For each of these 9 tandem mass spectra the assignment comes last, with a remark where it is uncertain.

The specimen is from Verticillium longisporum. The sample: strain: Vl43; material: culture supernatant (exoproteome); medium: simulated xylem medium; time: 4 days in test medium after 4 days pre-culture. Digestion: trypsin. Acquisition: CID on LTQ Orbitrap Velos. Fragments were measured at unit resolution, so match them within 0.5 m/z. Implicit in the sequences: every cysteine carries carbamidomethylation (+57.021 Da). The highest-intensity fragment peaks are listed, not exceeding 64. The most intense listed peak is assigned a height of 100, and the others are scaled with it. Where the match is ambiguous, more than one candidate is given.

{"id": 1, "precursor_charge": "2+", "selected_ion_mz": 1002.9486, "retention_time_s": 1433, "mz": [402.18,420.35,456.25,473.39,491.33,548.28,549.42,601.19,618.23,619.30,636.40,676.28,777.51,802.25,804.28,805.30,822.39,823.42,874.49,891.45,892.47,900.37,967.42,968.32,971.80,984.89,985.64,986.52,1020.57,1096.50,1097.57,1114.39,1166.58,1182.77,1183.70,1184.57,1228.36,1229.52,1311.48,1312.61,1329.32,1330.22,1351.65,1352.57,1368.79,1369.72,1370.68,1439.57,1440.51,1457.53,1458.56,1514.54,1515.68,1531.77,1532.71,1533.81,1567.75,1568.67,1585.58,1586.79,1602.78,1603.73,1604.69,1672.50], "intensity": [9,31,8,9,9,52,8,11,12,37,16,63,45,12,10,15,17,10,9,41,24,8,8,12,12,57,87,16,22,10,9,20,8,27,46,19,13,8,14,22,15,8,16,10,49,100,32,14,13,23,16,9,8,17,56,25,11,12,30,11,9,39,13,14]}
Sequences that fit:
1. TSNVAYGEYQ(deam)NTGAGASGTR (98%)
Calculated monoisotopic mass: 2003.8821 Da; Intensity explained: 82%; Stretches of unproven order: T1-V4, S17-R20
Labelled peaks: 402.18 b4, 420.35 y4, 456.25 b5-NH3, 473.39 b5, 491.33 y5, 548.28 y6, 549.42 y6 13C, 618.23 b6-H2O, 619.30 y7, 636.40 b6, 676.28 y8, 777.51 y9, 804.28 b8-H2O, 805.30 b8-NH3, 822.39 b8, 823.42 b8 13C, 874.49 y10-NH3, 891.45 y10, 892.47 y10 13C, 967.42 b9-H2O, 968.32 b9-NH3, 985.64 b9, 986.52 b9 13C, 1020.57 y11, 1096.50 b10-H2O, 1097.57 b10-H2O 13C, 1114.39 b10, 1166.58 y12-NH3, 1183.70 y12, 1184.57 y12 13C, 1228.36 b11, 1229.52 b11 13C, 1311.48 b12-H2O, 1312.61 y13, 1351.65 y14-H2O, 1352.57 y14-H2O 13C, 1369.72 y14, 1370.68 y14 13C, 1439.57 b14-H2O, 1440.51 b14-H2O 13C, 1457.53 b14, 1458.56 b14 13C, 1514.54 b15, 1532.71 y15, 1533.81 y15 13C, 1567.75 b16-H2O, 1568.67 b16-NH3, 1585.58 b16, 1603.73 y16, 1604.69 y16 13C

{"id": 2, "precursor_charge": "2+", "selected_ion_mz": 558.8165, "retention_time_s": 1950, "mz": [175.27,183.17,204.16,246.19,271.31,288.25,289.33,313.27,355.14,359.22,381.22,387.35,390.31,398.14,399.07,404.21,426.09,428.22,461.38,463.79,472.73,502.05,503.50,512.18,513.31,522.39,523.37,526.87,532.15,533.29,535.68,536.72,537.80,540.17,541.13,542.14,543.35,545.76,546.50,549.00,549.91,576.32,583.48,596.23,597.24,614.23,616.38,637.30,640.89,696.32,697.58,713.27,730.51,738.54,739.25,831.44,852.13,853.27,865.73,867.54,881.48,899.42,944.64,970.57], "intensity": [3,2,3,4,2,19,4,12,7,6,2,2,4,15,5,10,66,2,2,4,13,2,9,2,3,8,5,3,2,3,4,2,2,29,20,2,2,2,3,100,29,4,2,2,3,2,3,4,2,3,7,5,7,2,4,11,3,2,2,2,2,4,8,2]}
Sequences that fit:
1. TALTNLVN(deam)AAK (98%)
Calculated monoisotopic mass: 1115.6186 Da; Intensity explained: 15%; Stretches of unproven order: T1-A2, N8-A9
Labelled peaks: 271.31 y3-H2O, 359.22 a4, 404.21 y4, 472.73 y9²⁺, 503.50 y5, 616.38 y6, 730.51 y7, 831.44 y8, 881.48 b9-H2O, 899.42 b9, 944.64 y9, 970.57 b10

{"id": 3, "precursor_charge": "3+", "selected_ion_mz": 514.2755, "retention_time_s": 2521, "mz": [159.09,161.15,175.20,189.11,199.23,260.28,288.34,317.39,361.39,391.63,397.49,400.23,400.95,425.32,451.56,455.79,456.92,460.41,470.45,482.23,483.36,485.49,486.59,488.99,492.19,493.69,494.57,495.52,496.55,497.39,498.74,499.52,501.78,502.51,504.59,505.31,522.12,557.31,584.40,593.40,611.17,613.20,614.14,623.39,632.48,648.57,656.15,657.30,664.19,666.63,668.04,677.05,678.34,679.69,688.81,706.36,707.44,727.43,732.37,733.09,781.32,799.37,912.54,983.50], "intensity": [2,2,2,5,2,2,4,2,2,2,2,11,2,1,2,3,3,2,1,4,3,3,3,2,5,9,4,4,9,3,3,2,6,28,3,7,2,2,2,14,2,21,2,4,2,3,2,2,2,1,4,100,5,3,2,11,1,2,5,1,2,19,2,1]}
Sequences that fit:
1. STGAGALAIWTN(deam)HLK (95%)
Calculated monoisotopic mass: 1539.8045 Da; Intensity explained: 48%; Stretches of unproven order: A4-L7, W10-N12, H13-K15
Labelled peaks: 161.15 a2, 189.11 b2, 199.23 y3²⁺, 400.23 y6²⁺, 455.79 b10-H2O²⁺, 456.92 y7²⁺, 492.19 y8²⁺, 613.20 y5 or y11²⁺, 648.57 y12²⁺, 677.05 y13²⁺, 727.43 y14²⁺, 799.37 y6

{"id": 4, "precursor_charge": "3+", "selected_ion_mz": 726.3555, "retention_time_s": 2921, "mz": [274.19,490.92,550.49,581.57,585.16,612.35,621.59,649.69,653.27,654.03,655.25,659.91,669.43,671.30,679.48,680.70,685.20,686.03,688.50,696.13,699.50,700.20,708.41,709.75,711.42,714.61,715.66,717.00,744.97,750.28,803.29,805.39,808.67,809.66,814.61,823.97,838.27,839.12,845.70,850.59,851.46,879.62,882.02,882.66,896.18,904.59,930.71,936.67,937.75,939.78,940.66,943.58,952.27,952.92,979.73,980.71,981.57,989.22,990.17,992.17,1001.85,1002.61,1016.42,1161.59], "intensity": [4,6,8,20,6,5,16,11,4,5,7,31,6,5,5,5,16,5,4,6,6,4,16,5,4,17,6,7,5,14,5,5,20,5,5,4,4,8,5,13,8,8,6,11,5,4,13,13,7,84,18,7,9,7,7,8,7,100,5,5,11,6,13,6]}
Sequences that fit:
1. SLVDSSE(me)HFPQGAEEYLVR (85%)
2. something else (15%)
Calculated monoisotopic mass: 2176.0437 Da; Intensity explained: 58%; Stretches of unproven order: S1-L2, S5-H8, P10-Q11, V18-R19
Labelled peaks: 274.19 y2, 550.49 y4, 581.57 y10²⁺, 621.59 b11²⁺, 655.25 y11²⁺, 659.91 y17³⁺, 679.48 y5, 714.61 y12-H2O²⁺ or b7-H2O, 750.28 b14²⁺, 808.67 y6, 809.66 y6 13C, 814.61 b15²⁺, 879.62 y7, 882.02 y15²⁺, 896.18 b16²⁺, 930.71 y16-H2O²⁺, 936.67 y8, 937.75 y8 13C, 939.78 y16²⁺, 989.22 y17²⁺, 1016.42 b9, 1161.59 y10

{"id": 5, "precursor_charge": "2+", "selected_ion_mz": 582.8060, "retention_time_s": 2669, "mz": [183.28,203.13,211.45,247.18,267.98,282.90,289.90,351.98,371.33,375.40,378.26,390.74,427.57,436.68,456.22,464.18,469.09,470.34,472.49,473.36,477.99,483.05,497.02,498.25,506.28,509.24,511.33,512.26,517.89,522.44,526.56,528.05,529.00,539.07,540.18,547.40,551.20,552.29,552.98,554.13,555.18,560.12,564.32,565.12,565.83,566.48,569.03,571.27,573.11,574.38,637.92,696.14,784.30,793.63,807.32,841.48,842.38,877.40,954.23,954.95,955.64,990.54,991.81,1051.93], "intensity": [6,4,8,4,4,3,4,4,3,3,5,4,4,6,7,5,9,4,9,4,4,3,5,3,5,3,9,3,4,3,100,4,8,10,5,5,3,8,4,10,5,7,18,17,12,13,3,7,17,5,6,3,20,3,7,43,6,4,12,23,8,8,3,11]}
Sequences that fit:
1. IPLGYW(diox)LDR (85%)
2. something else (15%)
Calculated monoisotopic mass: 1163.5975 Da; Intensity explained: 34%; Stretches of unproven order: P2-L3, Y5-D8
Labelled peaks: 183.28 a2, 469.09 y7-H2O²⁺, 526.56 y8²⁺, 784.30 y5, 841.48 y6, 842.38 y6 13C, 990.54 b8

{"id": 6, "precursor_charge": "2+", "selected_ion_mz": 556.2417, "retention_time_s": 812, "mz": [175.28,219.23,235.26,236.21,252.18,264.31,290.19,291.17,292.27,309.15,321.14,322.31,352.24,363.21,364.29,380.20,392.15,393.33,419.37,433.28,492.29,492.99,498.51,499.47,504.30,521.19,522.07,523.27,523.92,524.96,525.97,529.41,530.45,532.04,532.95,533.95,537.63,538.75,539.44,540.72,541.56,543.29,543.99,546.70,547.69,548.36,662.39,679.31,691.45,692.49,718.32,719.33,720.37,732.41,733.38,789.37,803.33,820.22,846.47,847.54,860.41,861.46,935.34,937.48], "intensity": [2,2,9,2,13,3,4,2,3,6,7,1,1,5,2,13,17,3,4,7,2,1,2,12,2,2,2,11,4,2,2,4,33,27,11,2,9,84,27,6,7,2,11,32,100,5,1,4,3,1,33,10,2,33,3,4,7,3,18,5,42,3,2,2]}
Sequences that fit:
1. NHGAPSDE(me)DR (85%)
2. something else (15%)
Calculated monoisotopic mass: 1110.4690 Da; Intensity explained: 40%; Stretches of unproven order: P5-S6
Labelled peaks: 175.28 y1, 235.26 b2-NH3, 252.18 b2, 290.19 y2, 292.27 b3-NH3, 309.15 b3, 363.21 b4-NH3, 380.20 b4, 433.28 y3, 499.47 y9²⁺, 547.69 parent-H2O²⁺, 548.36 y4, 679.31 b7, 732.41 y6, 733.38 y6 13C, 803.33 y7, 860.41 y8, 861.46 y8 13C, 937.48 b9

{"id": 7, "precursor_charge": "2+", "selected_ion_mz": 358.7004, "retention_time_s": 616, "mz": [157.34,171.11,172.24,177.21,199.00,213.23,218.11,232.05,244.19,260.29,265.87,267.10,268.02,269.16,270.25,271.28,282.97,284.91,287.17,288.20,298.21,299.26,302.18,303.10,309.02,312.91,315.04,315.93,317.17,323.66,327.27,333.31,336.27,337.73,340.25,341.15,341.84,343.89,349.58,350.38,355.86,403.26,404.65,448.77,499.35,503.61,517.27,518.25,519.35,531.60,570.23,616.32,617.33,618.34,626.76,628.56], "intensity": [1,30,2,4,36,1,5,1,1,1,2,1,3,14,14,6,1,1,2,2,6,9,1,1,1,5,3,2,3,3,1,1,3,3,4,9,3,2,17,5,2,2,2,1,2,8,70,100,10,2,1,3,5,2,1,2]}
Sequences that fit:
1. VVNAN(deam)AK (80%)
2. VVN(deam)ANAK (20%)
Labelled peaks for the leading candidate: 171.11 a2, 199.00 b2, 218.11 y2, 315.04 y3-H2O, 349.58 parent-H2O²⁺, 499.35 b5, 518.25 y5, 519.35 y5 13C, 617.33 y6, 618.34 y6 13C

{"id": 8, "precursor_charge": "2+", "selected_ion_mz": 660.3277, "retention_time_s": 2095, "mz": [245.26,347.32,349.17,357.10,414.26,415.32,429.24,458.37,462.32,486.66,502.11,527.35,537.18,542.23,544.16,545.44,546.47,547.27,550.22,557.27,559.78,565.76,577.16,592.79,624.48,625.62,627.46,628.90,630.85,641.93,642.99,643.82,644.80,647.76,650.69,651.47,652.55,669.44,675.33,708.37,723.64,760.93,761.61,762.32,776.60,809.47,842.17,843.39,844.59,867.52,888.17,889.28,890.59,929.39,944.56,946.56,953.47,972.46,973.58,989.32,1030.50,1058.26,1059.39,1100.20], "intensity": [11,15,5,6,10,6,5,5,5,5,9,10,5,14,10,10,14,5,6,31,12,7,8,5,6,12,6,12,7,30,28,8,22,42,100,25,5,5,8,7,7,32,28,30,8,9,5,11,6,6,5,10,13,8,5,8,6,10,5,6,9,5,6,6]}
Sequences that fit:
1. FIIDASQ(deam)PANDK (90%)
Calculated monoisotopic mass: 1318.6405 Da; Intensity explained: 10%; Stretches of unproven order: F1-I2, D4-Q7, P8-A9, N10-K12
Labelled peaks: 429.24 y4-H2O, 527.35 y5-NH3, 542.23 b5-H2O, 544.16 y5, 929.39 y9-NH3, 944.56 b9, 946.56 y9, 1030.50 a10, 1059.39 y10

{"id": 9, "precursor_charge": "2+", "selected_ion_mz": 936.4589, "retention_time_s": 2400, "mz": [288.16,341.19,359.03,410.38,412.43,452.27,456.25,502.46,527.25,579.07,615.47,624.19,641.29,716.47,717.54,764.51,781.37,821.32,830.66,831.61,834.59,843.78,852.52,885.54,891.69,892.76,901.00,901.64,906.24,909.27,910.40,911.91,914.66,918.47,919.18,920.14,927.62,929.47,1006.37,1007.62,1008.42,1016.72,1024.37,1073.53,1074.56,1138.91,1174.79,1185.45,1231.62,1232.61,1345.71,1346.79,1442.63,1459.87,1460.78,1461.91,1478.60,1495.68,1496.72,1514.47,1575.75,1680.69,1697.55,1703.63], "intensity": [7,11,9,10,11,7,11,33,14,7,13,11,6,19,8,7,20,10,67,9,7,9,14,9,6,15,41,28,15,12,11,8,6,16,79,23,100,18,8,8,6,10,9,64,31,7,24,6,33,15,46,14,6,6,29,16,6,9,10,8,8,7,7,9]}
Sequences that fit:
1. APGADDNGTGSVNTLE(me)ALR (90%)
Calculated monoisotopic mass: 1870.9021 Da; Intensity explained: 68%; Stretches of unproven order: G3-A4, L18-R19
Labelled peaks: 288.16 y2, 341.19 y3-H2O, 359.03 y3, 412.43 b5, 502.46 y4, 527.25 b6, 615.47 y5, 624.19 b7-NH3, 641.29 b7, 716.47 y6, 717.54 y6 13C, 781.37 b9-H2O, 830.66 y7, 831.61 y7 13C, 852.52 y17²⁺, 901.00 y18²⁺, 927.62 parent-H2O²⁺, 929.47 y8, 1016.72 y9, 1024.37 b12-H2O, 1073.53 y10, 1074.56 y10 13C, 1174.79 y11, 1231.62 y12, 1232.61 y12 13C, 1345.71 y13, 1346.79 y13 13C, 1442.63 y14-H2O, 1460.78 y14, 1461.91 y14 13C, 1495.68 b16-H2O, 1496.72 b16-NH3, 1575.75 y15, 1680.69 b18-NH3, 1703.63 y17